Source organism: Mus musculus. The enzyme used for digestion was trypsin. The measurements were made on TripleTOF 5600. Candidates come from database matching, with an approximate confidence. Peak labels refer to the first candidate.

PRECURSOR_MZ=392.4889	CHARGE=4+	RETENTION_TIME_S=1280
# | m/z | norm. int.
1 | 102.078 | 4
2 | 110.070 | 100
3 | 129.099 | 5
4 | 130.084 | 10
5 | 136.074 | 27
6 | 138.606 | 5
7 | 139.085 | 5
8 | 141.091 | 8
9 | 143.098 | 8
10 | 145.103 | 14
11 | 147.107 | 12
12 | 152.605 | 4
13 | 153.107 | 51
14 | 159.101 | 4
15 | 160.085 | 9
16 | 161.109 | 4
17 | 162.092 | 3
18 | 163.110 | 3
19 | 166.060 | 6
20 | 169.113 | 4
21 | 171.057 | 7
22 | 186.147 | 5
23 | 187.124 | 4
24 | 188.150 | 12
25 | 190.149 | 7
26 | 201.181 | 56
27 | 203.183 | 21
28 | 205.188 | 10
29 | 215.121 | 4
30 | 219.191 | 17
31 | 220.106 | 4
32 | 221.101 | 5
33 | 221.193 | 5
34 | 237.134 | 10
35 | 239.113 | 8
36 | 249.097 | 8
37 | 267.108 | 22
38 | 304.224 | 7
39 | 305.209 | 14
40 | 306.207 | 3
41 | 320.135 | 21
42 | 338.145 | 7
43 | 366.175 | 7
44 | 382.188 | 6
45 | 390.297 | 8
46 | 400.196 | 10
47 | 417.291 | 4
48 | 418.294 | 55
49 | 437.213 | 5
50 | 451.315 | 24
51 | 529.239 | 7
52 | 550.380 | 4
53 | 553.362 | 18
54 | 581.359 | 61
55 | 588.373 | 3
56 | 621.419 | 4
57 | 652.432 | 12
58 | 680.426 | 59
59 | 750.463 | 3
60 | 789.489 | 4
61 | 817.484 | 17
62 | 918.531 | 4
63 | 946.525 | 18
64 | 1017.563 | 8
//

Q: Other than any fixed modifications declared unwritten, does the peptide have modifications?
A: Yep: an iTRAQ 8-plex tag on the N-terminus and an iTRAQ 8-plex tag on K8.

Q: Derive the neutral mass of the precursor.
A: 1565.926 Da [(m/z − 1.00728) × 4].

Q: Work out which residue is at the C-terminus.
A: Residue: lysine (K).

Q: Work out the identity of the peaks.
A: 451.315 -> y1, 550.380 -> y2, 621.419 -> y3, 750.463 -> y4, 418.294 -> b1, 581.359 -> b2, 680.426 -> b3, 817.484 -> b4, 946.525 -> b5, 1017.563 -> b6, 390.297 -> a1, 553.362 -> a2, 652.432 -> a3, 789.489 -> a4, 918.531 -> a5, 237.134 -> internal VH, 239.113 -> internal HE-CO, 249.097 -> internal HE-H2O, 267.108 -> internal HE, 320.135 -> internal HEA-H2O, 338.145 -> internal HEA, 366.175 -> internal VHE, 400.196 -> internal YVH, 437.213 -> internal VHEA, 529.239 -> internal YVHE, 110.070 -> imm(H), 136.074 -> imm(Y), 305.209 -> intact tag

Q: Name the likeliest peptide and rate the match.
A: (+304.21)-LYVHEAVK(+304.21)
Chance of being right: 99%

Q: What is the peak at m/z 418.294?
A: The ion at m/z 418.294 is b1, corresponding to the first residue (L), charge 1+.